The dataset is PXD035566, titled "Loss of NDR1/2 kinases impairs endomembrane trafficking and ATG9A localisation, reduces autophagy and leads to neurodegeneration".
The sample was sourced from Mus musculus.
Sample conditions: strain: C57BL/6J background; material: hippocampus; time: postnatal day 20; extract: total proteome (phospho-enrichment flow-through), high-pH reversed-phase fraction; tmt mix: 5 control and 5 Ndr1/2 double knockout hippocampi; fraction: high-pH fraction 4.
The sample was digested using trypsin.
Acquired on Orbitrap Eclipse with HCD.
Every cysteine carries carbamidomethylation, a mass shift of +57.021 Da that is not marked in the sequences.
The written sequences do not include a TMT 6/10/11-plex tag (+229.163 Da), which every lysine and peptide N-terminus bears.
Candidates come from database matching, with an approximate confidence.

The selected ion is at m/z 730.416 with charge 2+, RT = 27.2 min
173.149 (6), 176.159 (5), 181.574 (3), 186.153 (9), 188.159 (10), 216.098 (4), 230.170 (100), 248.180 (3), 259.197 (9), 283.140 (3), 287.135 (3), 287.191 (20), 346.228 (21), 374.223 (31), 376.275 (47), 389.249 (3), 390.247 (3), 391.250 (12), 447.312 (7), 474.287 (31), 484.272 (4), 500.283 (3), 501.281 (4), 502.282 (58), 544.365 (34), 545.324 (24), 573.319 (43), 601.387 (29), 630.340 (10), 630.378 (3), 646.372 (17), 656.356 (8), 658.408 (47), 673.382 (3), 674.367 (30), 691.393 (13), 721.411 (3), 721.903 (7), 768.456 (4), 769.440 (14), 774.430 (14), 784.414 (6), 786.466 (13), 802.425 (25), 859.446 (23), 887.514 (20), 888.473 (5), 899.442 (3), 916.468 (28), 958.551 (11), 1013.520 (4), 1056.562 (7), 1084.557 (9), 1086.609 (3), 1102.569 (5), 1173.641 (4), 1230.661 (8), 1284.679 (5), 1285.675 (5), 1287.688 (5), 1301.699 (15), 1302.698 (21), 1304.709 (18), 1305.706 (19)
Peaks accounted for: 376.28 is y1 +K, 447.31 is y2 +A, 544.37 is y3 +P, 601.39 is y4 +G, 658.41 is y5 +G, 786.47 is y6 +Q, 887.51 is y7 +T, 958.55 is y8 +A, 1086.61 is y9 +Q, 1173.64 is y10 +S, 287.19 is b1 +G, 374.22 is b2 +S, 502.28 is b3 +Q, 573.32 is b4 +A, 674.37 is b5 +T, 802.43 is b6 +Q, 859.45 is b7 +G, 916.47 is b8 +G, 1013.52 is b9 +P, 1084.56 is b10 +A, 769.44 is y6-17, 484.27 is b3-18, 656.36 is b5-18, 784.41 is b6-18, 899.44 is b8-17, 259.20 is a1, 346.23 is a2, 474.29 is a3, 545.32 is a4, 646.37 is a5, 774.43 is a6, 888.47 is a8, 1056.56 is a10, 721.41 is parent-18^2, 721.90 is parent-17^2, 216.10 is internal-SQ, 283.14 is internal-GGPA, 287.14 is internal-SQA, 230.17 is tag ion
Call: GSQATQGGPAK
How sure: very high
Close rivals: n/a
Modifications: only the fixed ones
Theoretical neutral mass: 1458.8196 Da
Bonds covered: 10 of 10
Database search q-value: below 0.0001
Measured neutral mass: 1458.817 Da